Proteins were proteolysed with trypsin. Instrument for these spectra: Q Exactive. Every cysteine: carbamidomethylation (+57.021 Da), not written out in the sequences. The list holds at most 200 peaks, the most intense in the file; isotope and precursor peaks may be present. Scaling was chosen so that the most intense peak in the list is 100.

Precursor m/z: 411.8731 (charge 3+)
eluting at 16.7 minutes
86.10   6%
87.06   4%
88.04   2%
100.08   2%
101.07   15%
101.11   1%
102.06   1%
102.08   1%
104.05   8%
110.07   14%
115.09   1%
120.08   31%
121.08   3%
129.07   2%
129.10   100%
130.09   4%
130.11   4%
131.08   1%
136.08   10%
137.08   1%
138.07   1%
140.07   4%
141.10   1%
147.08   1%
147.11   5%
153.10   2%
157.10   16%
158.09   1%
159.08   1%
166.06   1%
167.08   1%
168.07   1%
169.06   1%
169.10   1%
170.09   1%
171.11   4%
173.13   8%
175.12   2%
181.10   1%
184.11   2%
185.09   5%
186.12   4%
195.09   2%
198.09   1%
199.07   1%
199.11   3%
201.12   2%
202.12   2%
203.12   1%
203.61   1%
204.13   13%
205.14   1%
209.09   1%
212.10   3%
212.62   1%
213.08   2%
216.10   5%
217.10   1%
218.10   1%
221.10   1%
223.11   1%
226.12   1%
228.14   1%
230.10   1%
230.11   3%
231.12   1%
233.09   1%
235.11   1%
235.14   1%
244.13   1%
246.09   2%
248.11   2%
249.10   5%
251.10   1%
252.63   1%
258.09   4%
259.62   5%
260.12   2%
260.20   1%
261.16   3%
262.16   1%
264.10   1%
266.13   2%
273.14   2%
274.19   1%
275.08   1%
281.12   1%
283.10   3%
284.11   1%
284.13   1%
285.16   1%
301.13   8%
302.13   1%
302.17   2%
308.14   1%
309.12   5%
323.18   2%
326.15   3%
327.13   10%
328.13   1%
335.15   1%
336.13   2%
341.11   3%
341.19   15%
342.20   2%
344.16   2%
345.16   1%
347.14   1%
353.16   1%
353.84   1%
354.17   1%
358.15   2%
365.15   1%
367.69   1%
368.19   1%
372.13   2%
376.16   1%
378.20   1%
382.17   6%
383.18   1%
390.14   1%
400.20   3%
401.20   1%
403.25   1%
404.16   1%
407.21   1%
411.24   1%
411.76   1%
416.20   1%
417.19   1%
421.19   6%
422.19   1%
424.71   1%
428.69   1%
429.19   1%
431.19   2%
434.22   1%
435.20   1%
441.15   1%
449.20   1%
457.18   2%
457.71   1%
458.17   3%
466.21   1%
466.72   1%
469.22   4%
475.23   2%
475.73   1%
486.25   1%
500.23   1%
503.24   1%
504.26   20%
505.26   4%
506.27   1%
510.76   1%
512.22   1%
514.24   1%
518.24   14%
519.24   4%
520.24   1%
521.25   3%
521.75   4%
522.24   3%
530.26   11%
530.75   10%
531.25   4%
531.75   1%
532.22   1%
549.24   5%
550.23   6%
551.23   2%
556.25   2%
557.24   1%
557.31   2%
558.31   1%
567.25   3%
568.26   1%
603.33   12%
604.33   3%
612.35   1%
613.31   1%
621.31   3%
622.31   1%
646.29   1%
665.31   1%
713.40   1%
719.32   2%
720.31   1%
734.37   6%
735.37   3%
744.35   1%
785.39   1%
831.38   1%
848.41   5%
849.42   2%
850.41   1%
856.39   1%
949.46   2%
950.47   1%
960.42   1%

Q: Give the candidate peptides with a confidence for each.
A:
- GVQTNMVYHGK (high, 99%)

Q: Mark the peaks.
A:
* 147.11 = y_1
* 204.13 = y_2
* 341.19 = y_3
* 504.26 = y_4
* 252.63 = y_4++
* 603.33 = y_5
* 302.17 = y_5++
* 734.37 = y_6
* 367.69 = y_6++
* 848.41 = y_7
* 424.71 = y_7++
* 949.46 = y_8
* 475.23 = y_8++
* 157.10 = b_2
* 285.16 = b_3
* 130.09 = y_1-NH3
* 186.12 = y_2-H2O
* 323.18 = y_3-H2O
* 486.25 = y_4-H2O
* 831.38 = y_7-NH3
* 416.20 = y_7-NH3++
* 466.72 = y_8-NH3++
* 530.26 = y_9-H2O++
* 129.10 = a_2
* 195.09 = internal-HG
* 198.09 = internal-TN-H2O
* 202.12 = internal-QT-CO
* 203.12 = internal-MV-CO
* 212.10 = internal-QT-H2O
* 216.10 = internal-TN
* 218.10 = internal-NM-CO
* 228.14 = internal-VQ
* 230.11 = internal-QT
* 231.12 = internal-MV
* 246.09 = internal-NM
* 273.14 = internal-YH-CO
* 301.13 = internal-YH
* 326.15 = internal-QTN-H2O
* 344.16 = internal-QTN
* 345.16 = internal-NMV
* 347.14 = internal-TNM
* 358.15 = internal-YHG
* 400.20 = internal-VYH
* 87.06 = immonium N
* 101.07 = immonium Q
* 101.11 = immonium K
* 104.05 = immonium M
* 110.07 = immonium H
* 136.08 = immonium Y
* 102.08 = immonium Q M+1
* 130.11 = a_2 M+1
* 137.08 = immonium Y M+1
* 205.14 = y_2 M+1
* 217.10 = internal-TN M+1
* 302.13 = internal-YH M+1
* 342.20 = y_3 M+1
* 368.19 = y_6++ M+1
* 401.20 = internal-VYH M+1
* 475.73 = y_8++ M+1
* 505.26 = y_4 M+1
* 530.75 = y_9-H2O++ M+1
* 531.25 = y_9-H2O++ M+2
* 531.75 = y_9-H2O++ M+3
* 604.33 = y_5 M+1
* 735.37 = y_6 M+1
* 849.42 = y_7 M+1
* 850.41 = y_7 M+2
* 950.47 = y_8 M+1
Another precursor seems to contribute: QHSVDFPCNK (3+), giving y_2 261.16, b_2 266.13, b_3 353.16, y_3 421.19, y_4 518.24, b_5 567.25, y_5 665.31